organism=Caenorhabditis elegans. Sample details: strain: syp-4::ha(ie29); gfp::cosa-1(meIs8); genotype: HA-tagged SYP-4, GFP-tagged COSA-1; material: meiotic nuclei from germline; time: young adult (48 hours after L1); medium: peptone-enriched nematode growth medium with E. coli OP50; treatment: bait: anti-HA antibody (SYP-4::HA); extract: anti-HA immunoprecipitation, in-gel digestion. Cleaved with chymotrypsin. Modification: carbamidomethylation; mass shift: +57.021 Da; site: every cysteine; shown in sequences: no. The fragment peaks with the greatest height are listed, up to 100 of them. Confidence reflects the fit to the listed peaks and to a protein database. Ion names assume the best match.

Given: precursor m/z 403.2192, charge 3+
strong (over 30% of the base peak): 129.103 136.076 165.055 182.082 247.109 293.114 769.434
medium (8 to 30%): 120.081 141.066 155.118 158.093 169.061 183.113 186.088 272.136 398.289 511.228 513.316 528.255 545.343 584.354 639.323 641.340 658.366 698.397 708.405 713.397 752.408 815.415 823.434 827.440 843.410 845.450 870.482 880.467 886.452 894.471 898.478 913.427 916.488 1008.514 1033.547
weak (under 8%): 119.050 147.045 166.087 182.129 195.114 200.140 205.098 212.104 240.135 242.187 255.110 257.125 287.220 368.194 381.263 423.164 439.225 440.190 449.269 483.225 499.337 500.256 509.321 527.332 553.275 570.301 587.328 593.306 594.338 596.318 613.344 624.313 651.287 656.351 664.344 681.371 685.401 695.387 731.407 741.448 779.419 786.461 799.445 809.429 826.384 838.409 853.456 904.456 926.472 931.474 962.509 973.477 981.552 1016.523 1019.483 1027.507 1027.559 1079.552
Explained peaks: {"y1": 182.08, "y3": 439.23, "y5": 708.41, "y6": 823.43, "y7": 894.47, "y8": 1008.51, "y9": 1079.55, "b2": 200.14, "b6": 656.35, "b7": 769.43, "b8++": 449.27, "y2-H2O": 293.11, "b2-H2O": 182.13, "b2-NH3": 183.11, "b4-NH3": 368.19, "b5-NH3": 483.23, "b6-NH3": 639.32, "b7-NH3": 752.41, "internal ANA": 257.13, "internal RLK": 398.29, "internal DRLK": 513.32, "internal RLKE": 527.33, "imm(Y)": 136.08}
Sequence: KANADRLKEY
Certainty: 99%
PTMs: none
Molecular formula: C52H86N16O17
Calculated monoisotopic mass: 1206.6357 Da
Bond coverage: 9 of 9
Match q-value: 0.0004
Precursor neutral mass: 1206.636 Da
Residues whose order the peaks leave open: none